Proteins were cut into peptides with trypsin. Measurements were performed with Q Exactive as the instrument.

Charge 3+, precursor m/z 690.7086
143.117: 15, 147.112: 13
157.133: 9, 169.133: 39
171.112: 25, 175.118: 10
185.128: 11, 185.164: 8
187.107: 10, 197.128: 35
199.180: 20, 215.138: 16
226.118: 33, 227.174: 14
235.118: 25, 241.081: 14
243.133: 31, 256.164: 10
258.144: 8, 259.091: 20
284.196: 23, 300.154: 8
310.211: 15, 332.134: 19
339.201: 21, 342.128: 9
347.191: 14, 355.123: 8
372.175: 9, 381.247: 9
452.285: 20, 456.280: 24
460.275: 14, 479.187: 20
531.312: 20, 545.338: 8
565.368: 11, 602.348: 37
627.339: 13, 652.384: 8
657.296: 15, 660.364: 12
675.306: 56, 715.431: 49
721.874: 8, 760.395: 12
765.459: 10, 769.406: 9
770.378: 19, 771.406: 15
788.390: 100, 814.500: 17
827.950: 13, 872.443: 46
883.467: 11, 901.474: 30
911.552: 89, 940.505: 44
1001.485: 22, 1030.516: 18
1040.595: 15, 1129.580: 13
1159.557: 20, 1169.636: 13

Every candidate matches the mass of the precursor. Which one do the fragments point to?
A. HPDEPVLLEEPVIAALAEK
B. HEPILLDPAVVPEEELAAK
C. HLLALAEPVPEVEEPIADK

A fits best.

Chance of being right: 0.99
Assigned peaks:
147.112 y1
157.133 IA-CO internal
169.133 PV-CO internal
185.128 IA internal
197.128 PV internal
199.180 LL-CO internal
215.138 LE-CO internal
227.174 LL internal
235.118 b2
241.081 EE-H2O internal
243.133 LE internal
256.164 IAA internal
258.144 y2-H2O
259.091 EE internal
284.196 VIA internal
310.211 PVL internal
332.134 b3-H2O
342.128 PDE internal
347.191 y3
372.175 LEE internal
381.247 PVIA internal
452.285 PVIAA internal
456.280 y9++
460.275 y4
479.187 b4
531.312 y5
565.368 PVIAAL internal
602.348 y6
657.296 b6-H2O
675.306 b6
715.431 y7
760.395 a7
770.378 b7-H2O
788.390 b7
814.500 y8
883.467 b8-H2O
901.474 b8
911.552 y9
1030.516 b9
1040.595 y10
1159.557 b10
1169.636 y11